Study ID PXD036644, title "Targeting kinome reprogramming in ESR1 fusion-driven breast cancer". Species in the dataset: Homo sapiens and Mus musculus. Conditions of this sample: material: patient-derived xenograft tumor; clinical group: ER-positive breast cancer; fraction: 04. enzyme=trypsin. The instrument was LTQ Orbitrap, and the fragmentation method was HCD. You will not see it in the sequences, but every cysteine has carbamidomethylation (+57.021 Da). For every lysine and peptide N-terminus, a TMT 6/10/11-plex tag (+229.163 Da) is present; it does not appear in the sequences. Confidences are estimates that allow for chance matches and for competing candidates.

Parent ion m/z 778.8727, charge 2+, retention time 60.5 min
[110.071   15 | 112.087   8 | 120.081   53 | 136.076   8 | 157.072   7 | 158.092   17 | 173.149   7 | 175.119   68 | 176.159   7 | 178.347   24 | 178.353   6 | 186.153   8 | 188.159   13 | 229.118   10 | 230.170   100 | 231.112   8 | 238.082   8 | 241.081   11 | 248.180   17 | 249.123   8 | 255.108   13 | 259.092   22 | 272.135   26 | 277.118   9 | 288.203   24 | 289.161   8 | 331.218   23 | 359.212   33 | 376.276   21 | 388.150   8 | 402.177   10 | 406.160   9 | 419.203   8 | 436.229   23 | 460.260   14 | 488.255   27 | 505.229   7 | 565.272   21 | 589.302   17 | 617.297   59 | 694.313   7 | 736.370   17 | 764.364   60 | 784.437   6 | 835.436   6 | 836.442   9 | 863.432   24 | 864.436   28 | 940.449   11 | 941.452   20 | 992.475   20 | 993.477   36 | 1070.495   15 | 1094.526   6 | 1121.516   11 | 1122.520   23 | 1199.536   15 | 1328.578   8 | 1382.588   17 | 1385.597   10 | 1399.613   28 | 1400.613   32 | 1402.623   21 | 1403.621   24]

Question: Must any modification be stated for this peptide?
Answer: No reportable modification.

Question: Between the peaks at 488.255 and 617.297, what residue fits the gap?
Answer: Gap 129.042: glutamate (E), residue mass 129.043.

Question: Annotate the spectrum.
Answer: 230.170: cleaved tag, 175.119: y1, 764.364: b4, 617.297: b3, 120.081: Imm-F, 359.212: b1, 488.255: b2, 272.135: y2-NH3, 863.432: b5, 436.229: y3, 331.218: a1, 259.092: int. EE, 565.272: y4, 992.475: b6, 158.092: y1-NH3, 736.370: a4, 589.302: a3, 460.260: a2, 1121.516: b7, 241.081: int. EE-H2O, 940.449: y7, 229.118: int. VE, 277.118: int. EF, 406.160: int. EEF, 112.087: Imm-R-NH3, 289.161: y2, 388.150: int. EEF-H2O, 419.203: y3-NH3, 249.123: int. EF-CO, 694.313: y5, 505.229: int. EEFV, 835.436: a5

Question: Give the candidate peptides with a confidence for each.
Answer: EEEFVEEFNR, confident

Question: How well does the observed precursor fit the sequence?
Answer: The calculated m/z equals 778.8751; accordingly, the error equals -3.1 ppm.

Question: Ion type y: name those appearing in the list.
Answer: y1, y2, y3, y4, y5 and y7.

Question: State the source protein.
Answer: E3 ubiquitin-protein ligase XIAP (XIAP, P98170, Homo sapiens), residues 20 to 29.